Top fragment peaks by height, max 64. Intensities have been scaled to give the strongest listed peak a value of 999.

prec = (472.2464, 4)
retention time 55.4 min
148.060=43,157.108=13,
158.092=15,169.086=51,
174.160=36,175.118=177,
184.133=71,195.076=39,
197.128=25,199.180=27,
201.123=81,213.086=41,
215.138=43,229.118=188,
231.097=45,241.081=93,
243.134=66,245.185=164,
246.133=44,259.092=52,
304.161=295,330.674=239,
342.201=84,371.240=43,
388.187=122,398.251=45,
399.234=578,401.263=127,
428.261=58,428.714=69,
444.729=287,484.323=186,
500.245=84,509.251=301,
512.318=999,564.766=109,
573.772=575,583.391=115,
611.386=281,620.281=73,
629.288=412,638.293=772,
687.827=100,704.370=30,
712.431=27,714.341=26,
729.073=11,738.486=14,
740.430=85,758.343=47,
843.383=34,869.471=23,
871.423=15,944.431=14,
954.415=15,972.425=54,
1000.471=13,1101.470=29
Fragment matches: 157.108: y1-H2O; 158.092: y1-NH3; 175.118: y1; 201.123: int(VE-CO); 215.138: int(IQ[+0.9840]-CO); 229.118: int(VE); 231.097: int(EE-CO); 241.081: int(EE-H2O); 243.134: int(IQ[+0.9840]); 259.092: int(EE); 304.161: y2; 330.674: y5++; 342.201: int(Q[+0.9840]LV); 371.240: a3; 388.187: y6++; 399.234: b3; 444.729: y7++; 484.323: a4; 500.245: y8-H2O++; 509.251: y8++; 512.318: b4; 564.766: y9-H2O++; 573.772: y9++; 583.391: a5; 611.386: b5; 629.288: y10-H2O++; 638.293: y10++; 687.827: y11++; 712.431: a6; 740.430: b6; 758.343: y6-NH3; 869.471: b7; 871.423: y7-NH3; 1000.471: y8-NH3
Best hit: RIQ[+0.9840]LVEEELDRAQ[+0.9840]ER - 95%
Mods: deamidation on Q3 and deamidation on Q13; Elemental formula: C78H132N24O30; Calculated monoisotopic mass: 1884.9541 Da; Cleavages seen: 10 of 14; Observed mass: 1884.956 Da; Residues the ladder does not order: R1-Q3, R11-Q13

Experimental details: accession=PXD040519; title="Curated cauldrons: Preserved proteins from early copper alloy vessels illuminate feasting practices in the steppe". Species: Ovis aries. Recorded for this sample: material: food residue from copper-alloy cauldron; setting: archaeological burial context; site: Inozemtsevo cauldron. Digestion was done with trypsin. Measured on Q Exactive.